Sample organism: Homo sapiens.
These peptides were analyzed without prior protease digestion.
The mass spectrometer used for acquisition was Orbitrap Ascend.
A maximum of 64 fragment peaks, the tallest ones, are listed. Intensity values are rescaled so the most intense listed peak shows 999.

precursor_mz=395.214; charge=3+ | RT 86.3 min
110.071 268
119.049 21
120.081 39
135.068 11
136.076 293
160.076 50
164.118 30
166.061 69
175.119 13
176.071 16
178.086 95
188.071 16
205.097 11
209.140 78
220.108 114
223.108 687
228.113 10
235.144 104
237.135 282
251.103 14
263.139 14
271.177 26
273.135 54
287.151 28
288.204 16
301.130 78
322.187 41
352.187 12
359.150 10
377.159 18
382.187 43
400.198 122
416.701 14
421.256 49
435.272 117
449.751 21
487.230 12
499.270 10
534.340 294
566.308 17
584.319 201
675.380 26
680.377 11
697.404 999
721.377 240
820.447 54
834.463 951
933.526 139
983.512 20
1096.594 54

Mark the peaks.
110.071 (imm H); 120.081 (imm F); 136.076 (imm Y); 209.140 (int VH-CO); 223.108 (a2); 235.144 (int YV-CO); 237.135 (int VH); 251.103 (b2); 263.139 (int YV); 271.177 (y2-NH3); 273.135 (int HY-CO); 288.204 (y2); 301.130 (int HY); 400.198 (int YVH); 435.272 (y3); 487.230 (b4); 499.270 (int VHYV); 534.340 (y4); 566.308 (int YVFR); 680.377 (y5-NH3); 697.404 (y5); 834.463 (y6); 933.526 (y7); 1096.594 (y8)

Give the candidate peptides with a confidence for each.
SYVHYVFRL
Match confidence: 99%

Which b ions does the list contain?
b2 and b4.

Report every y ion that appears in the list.
y2, y3, y4, y5, y6, y7 and y8.

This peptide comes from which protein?
Dedicator of cytokinesis protein 8 (DOCK8, Q8NF50), residues 850 to 858.

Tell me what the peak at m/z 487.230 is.
Peak m/z 487.230 -> b4: the first 4 residues (SYVH), charge 1+.